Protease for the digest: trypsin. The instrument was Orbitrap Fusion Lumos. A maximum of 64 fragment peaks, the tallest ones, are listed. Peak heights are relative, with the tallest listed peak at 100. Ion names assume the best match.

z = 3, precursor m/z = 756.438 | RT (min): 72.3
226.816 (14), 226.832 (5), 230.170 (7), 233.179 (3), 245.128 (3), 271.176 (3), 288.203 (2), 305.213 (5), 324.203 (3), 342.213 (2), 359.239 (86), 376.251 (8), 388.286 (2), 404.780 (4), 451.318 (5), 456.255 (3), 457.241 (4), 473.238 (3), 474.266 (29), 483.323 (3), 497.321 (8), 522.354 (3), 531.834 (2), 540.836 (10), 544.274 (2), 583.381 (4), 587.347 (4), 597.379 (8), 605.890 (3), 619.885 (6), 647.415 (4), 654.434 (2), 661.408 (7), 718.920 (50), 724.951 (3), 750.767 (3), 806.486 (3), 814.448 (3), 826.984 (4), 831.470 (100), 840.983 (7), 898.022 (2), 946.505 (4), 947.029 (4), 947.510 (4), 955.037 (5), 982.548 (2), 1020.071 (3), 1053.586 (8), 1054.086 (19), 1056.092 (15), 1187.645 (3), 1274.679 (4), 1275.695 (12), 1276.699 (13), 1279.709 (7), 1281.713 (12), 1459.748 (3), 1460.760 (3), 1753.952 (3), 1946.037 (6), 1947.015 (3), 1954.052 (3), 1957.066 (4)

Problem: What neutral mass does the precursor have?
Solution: Evaluating 3 × (m/z − 1.00728) gives 2266.292 Da.

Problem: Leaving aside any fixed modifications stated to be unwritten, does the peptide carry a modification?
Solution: Yes, it bears a TMTpro tag on the N-terminus, a TMTpro tag on K2 and deamidation on N12.

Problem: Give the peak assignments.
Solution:
y2+	288.203
y3+	359.239
y4+	474.266
y5+	587.347
y7+	831.470
y8+	946.505
y10+	1187.645
y11+	1274.679
y13+	1459.748
b1+	376.251
b2++	404.780
b4++	497.321
b5++	540.836
b6++	597.379
b7++	661.408
b8++	718.920
b10++	840.983
b12++	955.037
y2-NH3+	271.176
y3-NH3+	342.213
y4-H2O+	456.255
y4-NH3+	457.241
y7-NH3+	814.448
b5-H2O++	531.834
precursor-NH3+++	750.767
int(PF)	245.128
int(DPFL)	473.238
int(PFLN[+0.9840]A)	544.274
whole tag	305.213
y8+ 13C	947.510
y13+ 13C	1460.760

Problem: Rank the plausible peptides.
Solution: [+304.2071]-AK[+304.2071]GQSLQDPFLN[+0.9840]ALR
Estimated probability: 99%

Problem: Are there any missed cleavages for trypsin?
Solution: Uncut after K2; total 1.

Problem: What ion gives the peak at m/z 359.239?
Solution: Assignment for m/z 359.239: y3+, i.e. the last 3 residues (ALR), charge 1+.

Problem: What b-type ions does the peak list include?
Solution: b1, b2, b4, b5, b6, b7, b8, b10 and b12.

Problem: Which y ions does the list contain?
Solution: y2, y3, y4, y5, y7, y8, y10, y11 and y13.